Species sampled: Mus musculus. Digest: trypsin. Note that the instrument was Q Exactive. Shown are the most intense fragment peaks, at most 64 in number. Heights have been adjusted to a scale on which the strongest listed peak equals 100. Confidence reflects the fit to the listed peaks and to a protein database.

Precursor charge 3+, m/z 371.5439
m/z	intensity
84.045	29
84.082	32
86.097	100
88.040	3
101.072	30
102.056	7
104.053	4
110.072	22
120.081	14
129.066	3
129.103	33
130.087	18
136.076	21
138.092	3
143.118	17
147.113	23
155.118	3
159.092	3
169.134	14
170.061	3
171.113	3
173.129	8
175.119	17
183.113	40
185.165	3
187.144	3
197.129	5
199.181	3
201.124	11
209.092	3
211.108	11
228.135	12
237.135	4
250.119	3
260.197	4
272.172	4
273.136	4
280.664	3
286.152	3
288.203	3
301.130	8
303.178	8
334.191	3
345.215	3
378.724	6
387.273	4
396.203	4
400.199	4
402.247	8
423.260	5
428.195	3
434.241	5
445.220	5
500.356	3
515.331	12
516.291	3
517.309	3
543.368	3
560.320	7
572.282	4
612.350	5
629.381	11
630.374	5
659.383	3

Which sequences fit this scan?
EVQPVHYLK
Certainty: 99%

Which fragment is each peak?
{"84.045": "imm E-H2O", "84.082": "imm K-NH3", "86.097": "imm L/I", "101.072": "imm Q", "102.056": "a1", "110.072": "imm H", "129.103": "y1-H2O", "130.087": "y1-NH3", "136.076": "imm Y", "147.113": "y1", "201.124": "a2", "211.108": "b2-H2O", "260.197": "y2", "280.664": "y4²⁺", "378.724": "y6²⁺", "400.199": "int VHY", "423.260": "y3", "434.241": "y7-NH3²⁺", "560.320": "y4", "659.383": "y5"}